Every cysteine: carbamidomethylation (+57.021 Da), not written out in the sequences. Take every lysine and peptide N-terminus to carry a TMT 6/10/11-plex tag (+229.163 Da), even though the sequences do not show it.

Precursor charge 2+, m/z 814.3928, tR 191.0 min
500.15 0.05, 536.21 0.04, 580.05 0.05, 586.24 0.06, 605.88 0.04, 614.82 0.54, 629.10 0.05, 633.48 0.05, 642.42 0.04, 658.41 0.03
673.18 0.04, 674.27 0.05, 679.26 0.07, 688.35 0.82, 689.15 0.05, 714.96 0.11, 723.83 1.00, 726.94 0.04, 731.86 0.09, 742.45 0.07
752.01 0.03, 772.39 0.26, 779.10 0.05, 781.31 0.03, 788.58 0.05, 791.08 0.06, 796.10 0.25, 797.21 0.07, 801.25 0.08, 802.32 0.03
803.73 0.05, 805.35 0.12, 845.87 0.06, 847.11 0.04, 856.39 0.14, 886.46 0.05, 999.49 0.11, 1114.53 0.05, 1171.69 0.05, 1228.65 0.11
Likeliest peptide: GEADAVNLDGGFAY [firm, 99%]
Elemental formula: C69[13C]4H107N16[15N]O25
Calculated mass: 1626.7729 Da
Precursor mass error: -1.1 ppm
Bonds covered: 6 of 13
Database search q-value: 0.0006
Neutral mass: 1626.771 Da
Cleavage: one end was not made by the enzyme
Ion assignments:
b6: 772.39
y8: 856.39
p-H2O 2+: 805.35
b11: 1228.65
b8: 999.49
y7: 742.45
b10: 1171.69
b9: 1114.53
b7: 886.46

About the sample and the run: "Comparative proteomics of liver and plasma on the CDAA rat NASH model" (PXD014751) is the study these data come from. Sampled organism(s): Rattus norvegicus. Experimental condition: strain: Han Wistar (RjHan:WI); time: 12 weeks on diet; diet: CDAA and CSAA animals mixed in one TMT plex. Proteins were cut into peptides with trypsin. Which instrument and fragmentation? Orbitrap Fusion Lumos and CID. Expect fragment mass errors of up to 0.5 m/z.